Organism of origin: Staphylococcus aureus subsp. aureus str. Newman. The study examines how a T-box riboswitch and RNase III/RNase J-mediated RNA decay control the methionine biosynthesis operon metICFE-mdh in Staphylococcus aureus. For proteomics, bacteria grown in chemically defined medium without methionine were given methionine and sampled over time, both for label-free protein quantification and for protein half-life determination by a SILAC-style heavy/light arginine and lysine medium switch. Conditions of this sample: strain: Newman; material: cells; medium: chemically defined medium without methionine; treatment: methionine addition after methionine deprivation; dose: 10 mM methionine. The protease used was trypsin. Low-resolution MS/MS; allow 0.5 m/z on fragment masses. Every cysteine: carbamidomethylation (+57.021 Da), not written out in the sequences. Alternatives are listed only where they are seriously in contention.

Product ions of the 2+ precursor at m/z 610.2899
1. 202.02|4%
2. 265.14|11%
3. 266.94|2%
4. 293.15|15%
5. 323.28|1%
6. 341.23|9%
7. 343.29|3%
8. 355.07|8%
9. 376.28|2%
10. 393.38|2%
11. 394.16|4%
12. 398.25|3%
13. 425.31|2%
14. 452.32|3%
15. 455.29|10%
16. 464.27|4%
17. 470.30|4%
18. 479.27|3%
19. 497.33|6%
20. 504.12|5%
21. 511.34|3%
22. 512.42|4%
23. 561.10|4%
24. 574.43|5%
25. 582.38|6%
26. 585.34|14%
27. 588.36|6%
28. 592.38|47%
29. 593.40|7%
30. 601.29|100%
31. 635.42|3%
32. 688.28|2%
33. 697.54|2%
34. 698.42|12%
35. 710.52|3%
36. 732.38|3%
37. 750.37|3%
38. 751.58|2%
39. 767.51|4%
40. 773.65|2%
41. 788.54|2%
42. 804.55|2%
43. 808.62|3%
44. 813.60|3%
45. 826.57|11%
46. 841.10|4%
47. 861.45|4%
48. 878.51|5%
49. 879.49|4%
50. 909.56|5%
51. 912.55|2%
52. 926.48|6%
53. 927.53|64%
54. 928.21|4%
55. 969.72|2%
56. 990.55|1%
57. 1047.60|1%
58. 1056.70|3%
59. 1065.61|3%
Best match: YETQLDEWK[Label:13C(6)15N(2)]
Match confidence: confident
PTMs: a heavy SILAC label on K9 | Molecular formula: C49[13C]6H78N10[15N]2O19 | Calculated monoisotopic mass: 1218.5648 Da | Error: +0.4 ppm | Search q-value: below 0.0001 | Source protein: CTP synthase (pyrG, A6QIX1) | Protein positions: 271-279 | Species: Staphylococcus aureus | Precursor neutral mass: 1218.565 Da | Order not fixed by the main ion series: none
Fragment assignments: parent-H2O++ 601.29; y7 927.53; b2 293.15; y4 585.34; y5 698.42; y6 826.57; a2 265.14; y7-H2O++ 455.29; y2 341.23; y7-H2O 909.56; b7-H2O 861.45; y3 470.30; y7++ 464.27; b3 394.16; b5 635.42; b6 750.37; y8 1056.70; b6-H2O 732.38; b8 1065.61; y3-H2O 452.32; b3-H2O 376.28; y2-H2O 323.28